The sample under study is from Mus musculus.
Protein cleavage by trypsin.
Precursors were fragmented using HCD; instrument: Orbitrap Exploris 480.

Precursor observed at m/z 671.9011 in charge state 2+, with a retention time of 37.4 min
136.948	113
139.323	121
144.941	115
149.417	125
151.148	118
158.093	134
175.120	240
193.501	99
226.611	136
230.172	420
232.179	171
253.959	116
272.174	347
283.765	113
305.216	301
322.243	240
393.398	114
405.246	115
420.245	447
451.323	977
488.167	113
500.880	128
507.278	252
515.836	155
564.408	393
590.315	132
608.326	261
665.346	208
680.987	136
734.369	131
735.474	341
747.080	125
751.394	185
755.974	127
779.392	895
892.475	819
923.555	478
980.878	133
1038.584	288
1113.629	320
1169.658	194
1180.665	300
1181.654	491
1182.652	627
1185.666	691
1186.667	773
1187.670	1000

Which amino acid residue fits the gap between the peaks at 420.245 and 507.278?
Spacing 87.033 -> serine (S), residue mass 87.032.

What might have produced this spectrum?
(+304.21)-DSTGNIK(+304.21) (99%)

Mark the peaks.
y1 451.323, y2 564.408, y4 735.474, y6 923.555, b1 420.245, b2 507.278, b3 608.326, b4 665.346, b5 779.392, b6 892.475, b3-H2O 590.315, a5 751.394, whole tag 305.216

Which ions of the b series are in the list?
b1, b2, b3, b4, b5 and b6.

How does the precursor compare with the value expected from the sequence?
The deviation from the calculated m/z of 671.8947 is +9.5 ppm.

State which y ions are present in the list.
y1, y2, y4 and y6.

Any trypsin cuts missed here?
Missed cleavages: none.